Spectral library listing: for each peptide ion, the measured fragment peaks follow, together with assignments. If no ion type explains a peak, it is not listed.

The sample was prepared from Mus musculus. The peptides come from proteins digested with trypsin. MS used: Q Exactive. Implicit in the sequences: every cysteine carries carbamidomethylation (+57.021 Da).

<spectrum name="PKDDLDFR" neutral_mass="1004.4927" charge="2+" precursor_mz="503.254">
<peak_mz>120.08 175.12 226.16 305.16 322.19 454.73 550.30 665.33 684.32 780.36 908.45</peak_mz>
<rel_int>11.1 17.8 19.6 8.3 100.0 14.6 10.4 21.8 19.2 68.9 18.9</rel_int>
<assignment>"imm F" "y1" "b2" "y2-NH3" "y2" "y7^2" "y4" "y5" "b6" "y6" "y7"</assignment>
</spectrum>
Estimated confidence: very high